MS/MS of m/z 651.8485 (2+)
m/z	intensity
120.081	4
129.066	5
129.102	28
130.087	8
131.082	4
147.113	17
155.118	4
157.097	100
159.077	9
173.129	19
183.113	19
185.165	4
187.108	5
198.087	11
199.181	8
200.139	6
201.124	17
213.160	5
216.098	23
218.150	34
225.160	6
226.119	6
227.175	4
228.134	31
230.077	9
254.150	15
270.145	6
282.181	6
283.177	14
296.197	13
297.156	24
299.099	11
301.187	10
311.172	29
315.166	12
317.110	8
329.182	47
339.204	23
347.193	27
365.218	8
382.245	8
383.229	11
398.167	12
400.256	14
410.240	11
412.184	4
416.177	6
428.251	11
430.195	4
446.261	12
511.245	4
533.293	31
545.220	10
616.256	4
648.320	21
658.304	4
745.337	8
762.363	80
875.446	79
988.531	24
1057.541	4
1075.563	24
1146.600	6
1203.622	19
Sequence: VGASLINDSVEAK [99%]
Formula: C55H95N15O21; Calculated mass: 1301.6827 Da; Precursor error: -0.2 ppm; Intensity explained: 76%; Cleavages seen: 12 of 12; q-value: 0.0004; Taxon: Spodoptera frugiperda; Observed mass: 1301.682 Da; Residues the ladder does not order: none
Fragment ions:
147.11: y(1)
218.15: y(2)
347.19: y(3)
446.26: y(4)
533.29: y(5)
648.32: y(6)
762.36: y(7)
875.45: y(8)
988.53: y(9)
1075.56: y(10)
1146.60: y(11)
1203.62: y(12)
157.10: b(2)
228.13: b(3)
315.17: b(4)
428.25: b(5)
130.09: y(1)-NH3
201.12: y(2)-NH3
329.18: y(3)-H2O
745.34: y(7)-NH3
297.16: b(4)-H2O
410.24: b(5)-H2O
129.10: a(2)
200.14: a(3)
400.26: a(5)
129.07: int(GA)
131.08: int(AS-CO)
159.08: int(AS)
187.11: int(SV)
198.09: int(GAS-H2O)
199.18: int(LI-CO)
216.10: int(GAS)
227.18: int(LI)
230.08: int(ND)
299.10: int(NDS-H2O)
317.11: int(NDS)
416.18: int(NDSV)
430.20: int(INDS)

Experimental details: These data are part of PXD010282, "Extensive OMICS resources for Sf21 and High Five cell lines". The study covers Spodoptera frugiperda and Trichoplusia ni. Conditions of this sample: strain: Sf21; material: cells; extract: tryptic peptides, high pH reversed-phase prefractionated; method: MaxQuant Andromeda peak list, HCD FTMS. Cleavage enzyme: trypsin. Note that fragments of known charge are reported as if singly charged.